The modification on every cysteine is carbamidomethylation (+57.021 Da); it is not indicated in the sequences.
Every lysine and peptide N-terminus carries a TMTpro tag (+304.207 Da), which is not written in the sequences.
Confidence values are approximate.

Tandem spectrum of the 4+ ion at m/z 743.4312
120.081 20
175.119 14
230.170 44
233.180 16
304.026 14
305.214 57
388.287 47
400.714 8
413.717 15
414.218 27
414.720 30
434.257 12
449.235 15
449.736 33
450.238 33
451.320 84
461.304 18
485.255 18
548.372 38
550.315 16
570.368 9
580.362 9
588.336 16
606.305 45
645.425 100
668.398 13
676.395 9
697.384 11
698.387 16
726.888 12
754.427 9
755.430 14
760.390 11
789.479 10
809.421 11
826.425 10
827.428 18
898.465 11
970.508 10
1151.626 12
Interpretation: EGN[Deamidated]HKPETDYLKPPK 98%
Monoisotopic mass: 2969.6968 Da
Error: -0.4 ppm
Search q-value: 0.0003
Measured neutral mass: 2969.696 Da
Fragment annotation:
645.425: y3
451.320: y1
305.214: whole tag
606.305: b3
548.372: y2
588.336: b5²⁺
434.257: b1
809.421: b9²⁺

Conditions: organism=Rattus norvegicus. Male Wistar rats were fed the direct thyroid toxicant propylthiouracil or the indirect toxicant phenytoin at two doses for 2 or 4 weeks, or 4 weeks plus 2 weeks recovery, with vehicle-diet controls, to study thyroid toxicity by multi-omics. Liver and thyroid proteomes were measured in TMTpro 16-plex mixes, each combining treatment groups, controls and a pooled reference. The runs here are the two fractions of one liver TMT mix. Sample details: strain: Wistar (RjHan:WI), male; material: liver; fraction: 2. Protease for the digest: trypsin. Mass spectrometer: Q Exactive HF. Fragmentation method: HCD.